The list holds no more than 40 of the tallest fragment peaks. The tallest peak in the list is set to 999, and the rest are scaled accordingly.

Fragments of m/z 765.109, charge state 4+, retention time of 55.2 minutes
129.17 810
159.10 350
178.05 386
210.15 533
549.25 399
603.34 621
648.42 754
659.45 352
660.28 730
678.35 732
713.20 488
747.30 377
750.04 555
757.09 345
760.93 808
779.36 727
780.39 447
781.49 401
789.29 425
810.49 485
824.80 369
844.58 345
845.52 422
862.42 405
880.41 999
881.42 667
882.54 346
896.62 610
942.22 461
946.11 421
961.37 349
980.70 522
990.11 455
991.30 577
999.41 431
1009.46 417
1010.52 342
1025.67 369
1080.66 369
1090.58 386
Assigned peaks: {"imm W": 159.10, "y5": 549.25, "y6": 678.35, "y14++": 750.04, "prec-H2O++++": 760.93, "y7": 779.36, "b7": 862.42, "y8": 880.41, "y8 isotope": 881.42, "b16++": 896.62, "b17++": 946.11, "b8": 961.37, "y9": 1009.46, "y9 isotope": 1010.52, "y10 or b20-H2O++": 1080.66}
Leading candidate: LKCDEWSVNSVGKIECVSAETTEDCIAK (90%)
Mods: none | Matched intensity: 41% | Bond coverage: 10 of 27 | Species: Homo sapiens | Precursor neutral mass: 3056.407 Da

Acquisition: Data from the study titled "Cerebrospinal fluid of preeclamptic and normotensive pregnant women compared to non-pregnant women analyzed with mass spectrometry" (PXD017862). Sample source (organism): Homo sapiens. CSF (1 mL) taken before anesthetic administration, centrifuged within one hour, stored at -80 °C; label-free LC-MS/MS on an Orbitrap Fusion Lumos. Sample details: material: cerebrospinal fluid. Proteins were digested with trypsin. The instrument was Orbitrap Fusion Lumos, and the fragmentation method was HCD. Fragment tolerance: 0.5 m/z.